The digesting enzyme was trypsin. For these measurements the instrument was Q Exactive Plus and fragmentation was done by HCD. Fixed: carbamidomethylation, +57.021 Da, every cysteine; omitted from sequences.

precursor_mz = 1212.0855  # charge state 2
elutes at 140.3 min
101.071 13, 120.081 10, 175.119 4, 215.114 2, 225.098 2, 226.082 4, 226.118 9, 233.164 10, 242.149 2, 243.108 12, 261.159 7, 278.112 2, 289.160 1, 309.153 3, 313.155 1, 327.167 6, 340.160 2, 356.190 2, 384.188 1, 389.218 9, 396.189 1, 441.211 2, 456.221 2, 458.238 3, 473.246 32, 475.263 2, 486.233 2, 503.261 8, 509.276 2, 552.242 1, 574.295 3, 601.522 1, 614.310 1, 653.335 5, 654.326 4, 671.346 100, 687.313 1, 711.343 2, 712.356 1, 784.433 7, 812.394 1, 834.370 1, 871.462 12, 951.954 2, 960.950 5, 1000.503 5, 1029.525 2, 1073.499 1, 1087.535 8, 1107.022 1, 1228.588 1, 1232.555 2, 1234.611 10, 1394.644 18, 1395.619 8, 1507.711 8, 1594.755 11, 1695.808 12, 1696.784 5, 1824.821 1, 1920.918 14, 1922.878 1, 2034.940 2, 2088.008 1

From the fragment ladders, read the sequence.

Converting the precursor at m/z 1212.0855 (2+) to neutral mass gives 2422.156 Da.

Series: y; read from: C-terminus; start: water plus a proton (19.018):
y1 175.119: +156.101 = R
y2 289.160: +114.041 = N
y4 473.246: +184.086 = tentatively P + S, order unknown
y5 574.295: +101.049 = T
y6 671.346: +97.051 = P
y7 784.433: +113.087 = L/I
y8 871.462: +87.029 = S
y9 1000.503: +129.041 = E
y10 1087.535: +87.032 = S
y11 1234.611: +147.076 = F
y12 1394.644: +160.033 = C(+57.02)
y13 1507.711: +113.067 = L/I
y14 1594.755: +87.044 = S
y15 1695.808: +101.053 = T
y17 1920.918: +225.110 = tentatively P + Q, order unknown
MH+ exceeds the last y ion by 502.25, corresponding to a gap (residues unknown)

Reading from the N-terminal end, the b series starts at a proton (1.007):
b2 261.159: +260.152 = tentatively F + L/I, order unknown
b3 389.218: +128.059 = Q
b4 503.261: +114.043 = N
b ion 1029.525: +526.264 = a gap (residues unknown)

Reading, N- to C-terminus: [gap 260.152]QN[gap 225.110]TSLCFSESLPT[gap 184.086]NR (unresolved stretches are given as masses). Each L may be isoleucine.

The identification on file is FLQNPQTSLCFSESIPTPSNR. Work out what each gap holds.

260.152 Da is FL, whose residues add up to 260.152.
225.110 Da is PQ, whose residues add up to 225.111.
184.086 Da is PS, whose residues add up to 184.085.
Total: 2422.159 Da calculated, 2422.156 Da from the precursor.

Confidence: almost certain
Interpreted peaks:
Imm-Q	101.071
Imm-F	120.081
y1	175.119
QN-CO internal	215.114
PQ internal	226.118
a2	233.164
LQ internal	242.149
QN internal	243.108
b2	261.159
y2	289.160
PQT-H2O internal	309.153
PQT internal	327.167
QNP internal	340.160
LQN internal	356.190
b3	389.218
NPQT internal	441.211
y4-NH3	456.221
y4	473.246
a4	475.263
b4-NH3	486.233
b4	503.261
y5	574.295
y6-H2O	653.335
y6-NH3	654.326
y6	671.346
PQTSLC internal	687.313
b6-NH3	711.343
y7	784.433
b7-NH3	812.394
y8	871.462
y17-H2O++	951.954
y17++	960.950
y9	1000.503
b9	1029.525
y19-NH3++	1073.499
y10	1087.535
y11	1234.611
y12	1394.644
y13	1507.711
y14	1594.755
y15	1695.808
y17	1920.918
y18	2034.940